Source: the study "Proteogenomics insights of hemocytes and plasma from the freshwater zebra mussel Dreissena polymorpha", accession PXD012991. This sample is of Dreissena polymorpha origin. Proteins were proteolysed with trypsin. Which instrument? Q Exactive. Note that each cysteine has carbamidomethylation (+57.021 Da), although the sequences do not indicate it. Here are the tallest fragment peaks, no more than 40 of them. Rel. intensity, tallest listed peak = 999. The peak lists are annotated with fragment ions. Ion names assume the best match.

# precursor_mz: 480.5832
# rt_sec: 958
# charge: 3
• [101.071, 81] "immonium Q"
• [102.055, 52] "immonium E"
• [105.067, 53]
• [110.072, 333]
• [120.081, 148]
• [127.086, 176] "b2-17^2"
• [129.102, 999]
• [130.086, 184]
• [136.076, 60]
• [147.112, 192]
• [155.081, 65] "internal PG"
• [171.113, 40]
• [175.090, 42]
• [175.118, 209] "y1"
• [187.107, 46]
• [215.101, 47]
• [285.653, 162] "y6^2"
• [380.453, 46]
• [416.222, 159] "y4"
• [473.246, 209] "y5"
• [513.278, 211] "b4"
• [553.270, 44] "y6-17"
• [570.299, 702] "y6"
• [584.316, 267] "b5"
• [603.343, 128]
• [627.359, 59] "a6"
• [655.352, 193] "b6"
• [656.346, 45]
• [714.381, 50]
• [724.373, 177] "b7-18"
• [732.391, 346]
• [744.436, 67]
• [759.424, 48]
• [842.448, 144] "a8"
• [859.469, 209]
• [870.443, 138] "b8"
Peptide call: RLNEAASQPGPSGR 99%
Molecular formula: C58H98N22O21 | Matched intensity: 50% | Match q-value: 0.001 | Source protein: K Homology domain-containing protein (DPMN_174096, A0A9D4E5M6) | Protein positions: 491-504 | Taxon: Dreissena polymorpha | Observed mass: 1438.728 Da